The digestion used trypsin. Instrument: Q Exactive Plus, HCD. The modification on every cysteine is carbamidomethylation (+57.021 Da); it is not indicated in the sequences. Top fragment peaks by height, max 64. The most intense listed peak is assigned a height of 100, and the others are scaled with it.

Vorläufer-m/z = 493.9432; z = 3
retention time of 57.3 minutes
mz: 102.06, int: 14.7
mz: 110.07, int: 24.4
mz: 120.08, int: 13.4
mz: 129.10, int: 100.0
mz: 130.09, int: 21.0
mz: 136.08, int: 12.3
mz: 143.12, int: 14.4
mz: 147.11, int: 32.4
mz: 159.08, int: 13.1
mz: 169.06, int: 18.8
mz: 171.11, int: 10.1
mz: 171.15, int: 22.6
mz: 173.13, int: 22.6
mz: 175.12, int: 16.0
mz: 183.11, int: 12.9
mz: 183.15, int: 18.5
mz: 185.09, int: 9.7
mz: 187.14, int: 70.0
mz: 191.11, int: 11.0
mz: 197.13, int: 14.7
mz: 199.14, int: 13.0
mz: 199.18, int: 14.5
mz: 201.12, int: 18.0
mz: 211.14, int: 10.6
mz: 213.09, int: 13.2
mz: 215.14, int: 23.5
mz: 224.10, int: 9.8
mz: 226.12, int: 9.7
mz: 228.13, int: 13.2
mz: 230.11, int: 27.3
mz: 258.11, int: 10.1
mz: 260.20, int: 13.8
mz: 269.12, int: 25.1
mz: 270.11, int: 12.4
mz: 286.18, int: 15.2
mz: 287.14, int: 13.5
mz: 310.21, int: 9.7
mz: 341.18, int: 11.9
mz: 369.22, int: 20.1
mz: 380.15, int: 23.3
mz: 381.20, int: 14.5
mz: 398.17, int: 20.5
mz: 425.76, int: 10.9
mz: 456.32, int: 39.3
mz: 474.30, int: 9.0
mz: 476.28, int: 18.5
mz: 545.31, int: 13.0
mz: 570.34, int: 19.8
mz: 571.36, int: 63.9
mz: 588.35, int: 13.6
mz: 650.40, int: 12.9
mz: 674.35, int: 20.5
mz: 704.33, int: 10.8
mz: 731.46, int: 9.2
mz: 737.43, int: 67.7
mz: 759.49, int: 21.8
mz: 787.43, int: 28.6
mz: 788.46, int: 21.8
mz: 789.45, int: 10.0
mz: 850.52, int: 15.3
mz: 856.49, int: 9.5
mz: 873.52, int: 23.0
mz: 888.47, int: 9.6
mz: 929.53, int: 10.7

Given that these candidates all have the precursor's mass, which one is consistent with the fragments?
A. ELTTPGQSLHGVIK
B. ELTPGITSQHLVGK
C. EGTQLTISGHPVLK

Candidate C: EGTQLTISGHPVLK.

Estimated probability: 0.99
Matched peaks:
m/z 102.06: a1
m/z 110.07: immonium H
m/z 129.10: y1-H2O
m/z 130.09: y1-NH3
m/z 147.11: y1
m/z 159.08: a2
m/z 169.06: b2-H2O
m/z 260.20: y2
m/z 269.12: GTQ-H2O internal
m/z 270.11: b3-H2O
m/z 287.14: GTQ internal
m/z 310.21: PVL internal
m/z 369.22: y7^2
m/z 398.17: b4-H2O
m/z 425.76: y8^2
m/z 456.32: y4
m/z 476.28: y9^2
m/z 588.35: y11-NH3^2
m/z 650.40: y6
m/z 737.43: y7
m/z 850.52: y8